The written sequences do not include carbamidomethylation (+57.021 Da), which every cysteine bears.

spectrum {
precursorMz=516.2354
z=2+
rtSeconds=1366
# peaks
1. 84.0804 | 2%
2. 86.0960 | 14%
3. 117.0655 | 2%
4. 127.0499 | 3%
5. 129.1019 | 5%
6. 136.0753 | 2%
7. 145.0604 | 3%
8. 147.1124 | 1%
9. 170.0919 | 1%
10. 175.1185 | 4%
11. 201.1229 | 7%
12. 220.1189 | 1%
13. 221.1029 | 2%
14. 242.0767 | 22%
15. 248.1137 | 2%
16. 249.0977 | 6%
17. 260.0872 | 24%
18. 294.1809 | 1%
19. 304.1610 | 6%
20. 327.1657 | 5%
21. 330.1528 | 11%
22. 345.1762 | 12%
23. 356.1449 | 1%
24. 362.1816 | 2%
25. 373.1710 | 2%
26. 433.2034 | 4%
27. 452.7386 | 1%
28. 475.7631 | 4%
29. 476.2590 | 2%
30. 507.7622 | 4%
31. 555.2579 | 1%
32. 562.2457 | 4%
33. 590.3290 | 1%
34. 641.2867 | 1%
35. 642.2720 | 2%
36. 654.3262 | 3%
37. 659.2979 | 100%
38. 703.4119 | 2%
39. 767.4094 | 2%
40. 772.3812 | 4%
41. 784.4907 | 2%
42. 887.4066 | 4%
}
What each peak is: 175.12 = y1 +R | 304.16 = y2 +E | 433.20 = y3 +E | 562.25 = y4 +E | 659.30 = y5 +P | 330.15 = y5++ | 772.38 = y6 +I | 887.41 = y7 +D | 145.06 = b2 +GS | 260.09 = b3 +D | 373.17 = b4 +I | 641.29 = y5-H2O | 642.27 = y5-NH3 | 127.05 = b2-H2O | 242.08 = b3-H2O | 117.07 = a2 | 345.18 = a4 | 356.14 = int. PEE | 86.10 = Imm-L/I
Putative IDs:
1) GSDIPEEER (99%)
Chemical formula: C41H66N12O19; Error: -0.5 ppm; Backbone bonds with an ion: 7 of 8; Protein's organism: Prevotella intermedia; Neutral mass: 1030.456 Da

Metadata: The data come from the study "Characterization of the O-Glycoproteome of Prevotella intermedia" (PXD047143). This sample is of Prevotella intermedia ATCC 25611 = DSM 20706 origin. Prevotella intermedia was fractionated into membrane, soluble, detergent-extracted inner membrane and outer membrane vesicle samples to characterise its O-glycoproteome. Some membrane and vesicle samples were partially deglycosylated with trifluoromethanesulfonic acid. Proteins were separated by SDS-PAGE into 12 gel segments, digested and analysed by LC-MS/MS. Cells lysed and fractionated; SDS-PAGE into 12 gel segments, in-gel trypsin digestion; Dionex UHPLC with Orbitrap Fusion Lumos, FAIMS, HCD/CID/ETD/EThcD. Conditions of this sample: strain: ATCC 25611. Proteolysis: trypsin. These spectra were measured on Orbitrap Fusion Lumos.